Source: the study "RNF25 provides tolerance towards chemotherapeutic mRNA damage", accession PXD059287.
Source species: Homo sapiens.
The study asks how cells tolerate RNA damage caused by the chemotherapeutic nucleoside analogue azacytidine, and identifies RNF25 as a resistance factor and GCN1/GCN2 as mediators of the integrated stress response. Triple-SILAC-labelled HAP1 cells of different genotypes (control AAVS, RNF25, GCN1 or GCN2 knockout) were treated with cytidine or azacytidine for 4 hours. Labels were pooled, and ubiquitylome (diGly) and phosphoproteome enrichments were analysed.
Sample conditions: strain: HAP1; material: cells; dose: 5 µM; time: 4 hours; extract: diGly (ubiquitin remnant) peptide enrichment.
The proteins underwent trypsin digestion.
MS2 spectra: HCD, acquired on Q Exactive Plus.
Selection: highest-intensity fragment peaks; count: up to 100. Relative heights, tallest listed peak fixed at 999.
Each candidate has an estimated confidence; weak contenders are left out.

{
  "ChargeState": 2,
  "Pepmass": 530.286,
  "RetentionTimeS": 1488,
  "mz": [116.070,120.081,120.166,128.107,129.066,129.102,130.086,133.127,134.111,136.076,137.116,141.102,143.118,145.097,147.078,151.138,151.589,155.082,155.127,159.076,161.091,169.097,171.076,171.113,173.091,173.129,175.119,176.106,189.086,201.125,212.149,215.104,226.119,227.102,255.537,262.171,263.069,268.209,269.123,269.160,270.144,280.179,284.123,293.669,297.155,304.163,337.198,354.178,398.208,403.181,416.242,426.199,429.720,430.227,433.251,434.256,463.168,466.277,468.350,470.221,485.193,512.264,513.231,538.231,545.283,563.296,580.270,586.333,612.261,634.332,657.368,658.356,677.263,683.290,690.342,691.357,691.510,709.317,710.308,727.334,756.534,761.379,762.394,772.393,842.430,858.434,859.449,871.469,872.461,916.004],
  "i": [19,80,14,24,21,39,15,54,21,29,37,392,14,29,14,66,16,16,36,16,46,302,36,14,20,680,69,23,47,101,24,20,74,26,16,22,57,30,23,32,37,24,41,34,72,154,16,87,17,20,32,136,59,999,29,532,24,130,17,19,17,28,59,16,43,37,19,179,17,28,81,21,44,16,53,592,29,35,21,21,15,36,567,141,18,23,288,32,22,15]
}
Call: SIPAGAEPGEK[Label:2H(4)] (confidence 0.99)
Modifications: a SILAC label on K11 | Molecular formula: C45H70[2H]4N12O17 | Bonds covered: 9 of 10 | Protein's organism: Homo sapiens | Order taken from the database: S1-I2
Interpreted peaks:
- y1+, 151.138
- y2+, 280.179
- y3+, 337.198
- y4+, 434.256
- y5+, 563.296
- y6+, 634.332
- y7+, 691.357
- y8+, 762.394
- y9+, 859.449
- y9++, 430.227
- b2+, 201.125
- y1-H2O+, 133.127
- y1-NH3+, 134.111
- y2-H2O+, 262.171
- y4-H2O+, 416.242
- y5-H2O+, 545.283
- y9-NH3+, 842.430
- a2+, 173.129
- internal-AG, 129.066
- internal-PA-CO, 141.102
- internal-PG, 155.082
- internal-PA, 169.097
- internal-PAG, 226.119
- internal-EP, 227.102
- internal-EPG, 284.123
- internal-PAGA, 297.155
- internal-PAGAE, 426.199